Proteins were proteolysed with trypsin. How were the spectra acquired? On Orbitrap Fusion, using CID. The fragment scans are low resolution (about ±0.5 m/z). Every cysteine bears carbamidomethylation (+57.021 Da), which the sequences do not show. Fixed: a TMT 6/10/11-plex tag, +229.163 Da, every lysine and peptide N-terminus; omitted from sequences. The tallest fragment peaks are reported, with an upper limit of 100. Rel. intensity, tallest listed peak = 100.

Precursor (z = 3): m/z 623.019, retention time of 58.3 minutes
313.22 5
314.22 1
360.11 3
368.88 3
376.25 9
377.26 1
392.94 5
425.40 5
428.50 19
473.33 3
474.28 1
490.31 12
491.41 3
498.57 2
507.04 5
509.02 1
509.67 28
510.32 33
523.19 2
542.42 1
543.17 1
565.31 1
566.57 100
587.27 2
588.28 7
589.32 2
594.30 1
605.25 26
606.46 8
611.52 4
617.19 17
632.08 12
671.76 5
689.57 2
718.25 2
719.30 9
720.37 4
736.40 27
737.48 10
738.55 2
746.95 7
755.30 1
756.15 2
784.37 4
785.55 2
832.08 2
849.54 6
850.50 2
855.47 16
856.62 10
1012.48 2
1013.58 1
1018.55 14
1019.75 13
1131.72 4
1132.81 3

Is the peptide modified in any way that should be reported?
The answer is no.

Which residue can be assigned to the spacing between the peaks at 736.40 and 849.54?
Spacing 113.14 -> leucine or isoleucine (L/I), residue mass 113.08.

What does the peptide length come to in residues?
Its length is 13 residues.

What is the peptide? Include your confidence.
ELAGALAYIMDNK
Match confidence: 99%

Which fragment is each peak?
376.25 y1, 490.31 y2, 605.25 y3, 736.40 y4, 368.88 y4++, 849.54 y5, 425.40 y5++, 1012.48 y6, 507.04 y6++, 784.37 b6, 392.94 b6++, 855.47 b7, 428.50 b7++, 1018.55 b8, 509.67 b8++, 1131.72 b9, 566.57 b9++, 632.08 b10++, 473.33 y2-NH3, 588.28 y3-NH3, 719.30 y4-NH3, 617.19 prec-H2O+++, 377.26 y1 M+1, 474.28 y2-NH3 M+1, 491.41 y2 M+1, 589.32 y3-NH3 M+1, 720.37 y4-NH3 M+1, 737.48 y4 M+1, 785.55 b6 M+1, 850.50 y5 M+1, 856.62 b7 M+1, 1013.58 y6 M+1, 1132.81 b9 M+1

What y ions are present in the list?
y1, y2, y3, y4, y5 and y6.

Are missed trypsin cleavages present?
Missed sites: 0.

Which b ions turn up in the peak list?
b6, b7, b8, b9 and b10.

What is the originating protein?
Helicase-like transcription factor (HLTF, Q14527), residues 114 to 126.